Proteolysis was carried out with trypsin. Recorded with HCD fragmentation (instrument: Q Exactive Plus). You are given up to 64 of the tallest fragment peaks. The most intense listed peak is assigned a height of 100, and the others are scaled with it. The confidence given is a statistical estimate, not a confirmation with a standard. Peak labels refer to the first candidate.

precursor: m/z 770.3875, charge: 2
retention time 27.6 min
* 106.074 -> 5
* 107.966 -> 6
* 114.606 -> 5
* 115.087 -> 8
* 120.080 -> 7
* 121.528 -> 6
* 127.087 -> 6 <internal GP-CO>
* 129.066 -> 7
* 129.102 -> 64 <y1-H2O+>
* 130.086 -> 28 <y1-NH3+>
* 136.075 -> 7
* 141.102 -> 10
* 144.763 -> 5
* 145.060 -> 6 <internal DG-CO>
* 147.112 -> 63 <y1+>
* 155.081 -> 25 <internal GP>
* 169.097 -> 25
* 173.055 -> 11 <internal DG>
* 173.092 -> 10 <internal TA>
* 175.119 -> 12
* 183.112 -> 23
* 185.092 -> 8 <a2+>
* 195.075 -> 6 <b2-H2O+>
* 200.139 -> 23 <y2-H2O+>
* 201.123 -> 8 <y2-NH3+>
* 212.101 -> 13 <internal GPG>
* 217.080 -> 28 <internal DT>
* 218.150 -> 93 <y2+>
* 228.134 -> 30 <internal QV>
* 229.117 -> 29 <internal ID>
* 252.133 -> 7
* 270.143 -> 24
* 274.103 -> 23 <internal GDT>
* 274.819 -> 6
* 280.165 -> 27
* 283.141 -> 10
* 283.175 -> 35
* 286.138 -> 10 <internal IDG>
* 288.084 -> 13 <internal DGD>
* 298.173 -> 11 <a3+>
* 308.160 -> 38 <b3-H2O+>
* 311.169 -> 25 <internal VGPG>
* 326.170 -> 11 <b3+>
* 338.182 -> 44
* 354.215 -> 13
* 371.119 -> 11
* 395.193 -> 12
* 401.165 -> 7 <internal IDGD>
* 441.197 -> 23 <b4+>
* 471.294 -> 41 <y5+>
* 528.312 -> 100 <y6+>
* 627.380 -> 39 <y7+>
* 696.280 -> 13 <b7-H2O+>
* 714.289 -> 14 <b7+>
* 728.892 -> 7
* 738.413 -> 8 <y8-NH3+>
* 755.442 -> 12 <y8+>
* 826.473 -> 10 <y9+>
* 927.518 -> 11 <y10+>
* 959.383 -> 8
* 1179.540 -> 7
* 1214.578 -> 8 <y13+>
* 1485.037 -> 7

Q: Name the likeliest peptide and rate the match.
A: [Gln->pyro-Glu]-QTIDGDTAQVGPGVAK (near certain, 99%)

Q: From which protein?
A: Protein FixA (F7D13_07615, A0ABX6EHK0, Methylocystis rosea), residues 123 to 138; it is shared, with other genes numbering 1.

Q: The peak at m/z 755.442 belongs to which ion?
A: You are looking at y8+ at m/z 755.442, which corresponds to the last 8 residues (QVGPGVAK), charge 1+.

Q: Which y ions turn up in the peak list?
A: y1, y2, y5, y6, y7, y8, y9, y10 and y13.